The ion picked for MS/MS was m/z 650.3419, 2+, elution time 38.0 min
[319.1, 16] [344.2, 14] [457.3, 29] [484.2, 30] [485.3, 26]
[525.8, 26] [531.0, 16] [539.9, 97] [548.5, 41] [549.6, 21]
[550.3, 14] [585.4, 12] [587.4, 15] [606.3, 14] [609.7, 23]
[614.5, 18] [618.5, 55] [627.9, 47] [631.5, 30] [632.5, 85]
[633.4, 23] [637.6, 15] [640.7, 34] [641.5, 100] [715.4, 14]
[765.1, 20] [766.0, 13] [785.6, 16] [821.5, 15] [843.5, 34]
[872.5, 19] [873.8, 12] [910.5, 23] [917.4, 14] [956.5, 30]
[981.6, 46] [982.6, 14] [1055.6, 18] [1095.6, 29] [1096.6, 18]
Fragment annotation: y2 319.1 | b3 344.2 | b4 457.3 | b10++ 548.5 | b5 585.4 | y5 618.5 | parent-H2O++ 641.5 | y6 715.4 | y7 843.5 | b8 910.5 | y8 956.5 | b9 981.6 | b9 isotope 982.6 | y9 1055.6 | b10 1095.6 | b10 isotope 1096.6
Putative IDs:
1. M(ox)PVIKPDIANW, confident
Modified residues: oxidation on M1 | Mass error: -0.0 ppm | Matched intensity: 43% | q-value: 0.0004 | Organism: Homo sapiens | Neutral mass: 1298.669 Da | Peptide ends: one end was not made by the enzyme | Residues the ladder does not order: M1-P2, D7-I8

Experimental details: The sample was taken from Homo sapiens. The protease here was trypsin. Fragment m/z values are accurate only to about 0.5.